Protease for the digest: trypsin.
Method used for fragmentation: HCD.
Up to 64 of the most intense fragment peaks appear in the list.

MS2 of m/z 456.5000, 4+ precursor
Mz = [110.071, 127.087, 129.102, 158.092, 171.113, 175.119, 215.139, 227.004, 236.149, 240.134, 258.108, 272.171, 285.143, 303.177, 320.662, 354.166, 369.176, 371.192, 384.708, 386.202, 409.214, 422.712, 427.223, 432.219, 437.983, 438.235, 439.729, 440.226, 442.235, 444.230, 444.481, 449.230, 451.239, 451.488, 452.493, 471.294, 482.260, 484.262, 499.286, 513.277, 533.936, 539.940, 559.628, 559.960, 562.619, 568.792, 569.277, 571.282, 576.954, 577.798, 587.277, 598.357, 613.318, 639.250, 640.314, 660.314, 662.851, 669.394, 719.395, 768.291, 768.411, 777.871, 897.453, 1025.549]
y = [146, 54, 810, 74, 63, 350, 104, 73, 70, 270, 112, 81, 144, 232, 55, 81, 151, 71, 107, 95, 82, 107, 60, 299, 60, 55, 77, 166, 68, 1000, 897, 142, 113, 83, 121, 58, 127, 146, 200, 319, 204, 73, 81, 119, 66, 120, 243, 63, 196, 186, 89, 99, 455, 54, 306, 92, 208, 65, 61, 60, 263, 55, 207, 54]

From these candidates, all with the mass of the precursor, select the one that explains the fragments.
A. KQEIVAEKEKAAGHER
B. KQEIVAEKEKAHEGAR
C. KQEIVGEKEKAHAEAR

B: KQEIVAEKEKAHEGAR. Matched fragment ions of the b and y series: 21 for A, 23 for B and 9 for C.

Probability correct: 99%
Fragment annotation: 613.318 -> y11(2+) | 175.119 -> y1 | 513.277 -> y9(2+) | 640.314 -> y6 | 432.219 -> y4 | 240.134 -> b2-NH3 | 768.411 -> y7 | 569.277 -> y5 | 303.177 -> y3 | 662.851 -> y12(2+) | 897.453 -> y8 | 499.286 -> b4 | 577.798 -> y10(2+) | 440.226 -> y8-H2O(2+) | 369.176 -> b3-NH3 | 110.071 -> imm. H | 285.143 -> y5(2+) | 449.230 -> y8(2+) | 482.260 -> b4-NH3 | 568.792 -> y10-H2O(2+) | 258.108 -> internal-QE | 384.708 -> y7(2+) | 598.357 -> b5 | 386.202 -> b3 | 409.214 -> y11(3+) | 158.092 -> y1-NH3 | 371.192 -> internal-QEI | 442.235 -> y12(3+) | 669.394 -> b6 | 171.113 -> internal-VA | 719.395 -> y13(2+) | 471.294 -> a4 | 320.662 -> y6(2+) | 1025.549 -> y9